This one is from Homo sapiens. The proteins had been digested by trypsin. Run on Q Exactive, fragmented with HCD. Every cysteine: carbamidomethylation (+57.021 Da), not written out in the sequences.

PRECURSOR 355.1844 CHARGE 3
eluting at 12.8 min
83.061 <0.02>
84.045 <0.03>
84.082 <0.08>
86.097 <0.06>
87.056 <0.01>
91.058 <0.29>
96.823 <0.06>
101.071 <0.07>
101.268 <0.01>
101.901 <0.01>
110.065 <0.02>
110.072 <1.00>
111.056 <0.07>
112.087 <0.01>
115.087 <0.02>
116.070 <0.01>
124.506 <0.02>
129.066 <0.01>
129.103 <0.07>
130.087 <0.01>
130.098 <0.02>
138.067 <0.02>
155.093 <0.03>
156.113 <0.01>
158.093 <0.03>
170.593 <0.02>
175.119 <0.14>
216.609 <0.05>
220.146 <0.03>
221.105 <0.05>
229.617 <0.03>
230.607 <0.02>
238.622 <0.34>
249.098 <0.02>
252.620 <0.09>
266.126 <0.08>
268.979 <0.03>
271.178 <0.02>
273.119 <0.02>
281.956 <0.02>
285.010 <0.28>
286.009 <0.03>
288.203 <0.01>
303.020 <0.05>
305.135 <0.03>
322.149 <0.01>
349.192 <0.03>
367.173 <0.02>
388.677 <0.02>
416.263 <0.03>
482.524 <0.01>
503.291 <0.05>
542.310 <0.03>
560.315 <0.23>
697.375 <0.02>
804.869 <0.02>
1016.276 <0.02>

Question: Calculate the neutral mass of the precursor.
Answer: Neutral mass = 3 × (m/z − 1.00728) = 1062.531 Da.

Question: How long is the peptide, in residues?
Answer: Peptide length = 9 residues.

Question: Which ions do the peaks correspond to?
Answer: 175.12 [y1 +R]; 288.20 [y2 +L]; 416.26 [y3 +Q]; 503.29 [y4 +S]; 560.32 [y5 +G]; 697.38 [y6 +H]; 349.19 [y6++]; 266.13 [b2 +HQ]; 367.17 [b3 +T]; 252.62 [b4++ +H]; 388.68 [b7++ +GSQ]; 158.09 [y1-NH3]; 271.18 [y2-NH3]; 542.31 [y5-H2O]; 249.10 [b2-NH3]; 273.12 [int(GSQ)]; 84.05 [imm(Q-NH3)]; 86.10 [imm(L/I)]; 101.07 [imm(Q)]; 110.07 [imm(H)]; 112.09 [imm(R-NH3)]

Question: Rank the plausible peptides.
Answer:
- HQTHGSQLR [0.99]

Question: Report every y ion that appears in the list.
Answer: y1, y2, y3, y4, y5 and y6.

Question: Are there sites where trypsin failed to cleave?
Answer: No, none.